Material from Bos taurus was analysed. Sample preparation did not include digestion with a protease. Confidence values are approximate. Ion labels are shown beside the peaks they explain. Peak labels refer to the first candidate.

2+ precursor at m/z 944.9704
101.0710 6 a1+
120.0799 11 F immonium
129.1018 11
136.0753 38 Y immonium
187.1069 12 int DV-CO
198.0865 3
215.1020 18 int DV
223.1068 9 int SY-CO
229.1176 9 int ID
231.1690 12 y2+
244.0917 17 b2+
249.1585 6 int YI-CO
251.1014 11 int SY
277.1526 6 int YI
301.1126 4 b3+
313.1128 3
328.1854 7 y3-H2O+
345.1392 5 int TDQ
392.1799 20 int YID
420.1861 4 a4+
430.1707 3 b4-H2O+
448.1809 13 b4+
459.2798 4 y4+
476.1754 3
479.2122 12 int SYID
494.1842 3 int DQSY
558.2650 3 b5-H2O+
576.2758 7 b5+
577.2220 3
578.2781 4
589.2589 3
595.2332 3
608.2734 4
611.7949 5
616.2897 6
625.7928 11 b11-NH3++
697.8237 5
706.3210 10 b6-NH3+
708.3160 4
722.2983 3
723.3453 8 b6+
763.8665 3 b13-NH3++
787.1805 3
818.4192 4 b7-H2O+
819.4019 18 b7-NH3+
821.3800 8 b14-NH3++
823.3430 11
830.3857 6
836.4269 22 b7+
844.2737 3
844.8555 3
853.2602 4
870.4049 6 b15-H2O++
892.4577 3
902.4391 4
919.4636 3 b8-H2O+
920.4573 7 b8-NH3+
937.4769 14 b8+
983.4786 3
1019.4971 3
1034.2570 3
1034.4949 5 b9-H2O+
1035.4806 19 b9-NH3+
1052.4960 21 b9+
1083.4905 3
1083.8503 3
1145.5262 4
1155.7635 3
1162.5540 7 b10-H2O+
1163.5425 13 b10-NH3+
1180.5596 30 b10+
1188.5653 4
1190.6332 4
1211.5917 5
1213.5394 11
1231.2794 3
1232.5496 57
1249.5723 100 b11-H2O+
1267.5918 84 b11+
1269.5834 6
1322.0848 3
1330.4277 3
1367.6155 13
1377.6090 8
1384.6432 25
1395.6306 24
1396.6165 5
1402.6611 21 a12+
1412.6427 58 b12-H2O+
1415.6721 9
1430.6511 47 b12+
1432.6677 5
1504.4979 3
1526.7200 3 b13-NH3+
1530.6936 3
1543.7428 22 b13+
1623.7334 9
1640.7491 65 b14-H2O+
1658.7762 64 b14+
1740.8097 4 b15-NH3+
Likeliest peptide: QDGFKFLTDQSYIDVL
Probability: 0.99
Theoretical neutral mass: 1887.9254 Da
Error: +0.4 ppm
Intensity explained: 74%
Cleavages seen: 13 of 15
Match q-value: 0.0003
Protein match: Hepatocyte growth factor receptor (MET, Q769I5)
Location: 224-239
Measured neutral mass: 1887.926 Da
Order not fixed by the main ion series: Q1-D2, V15-L16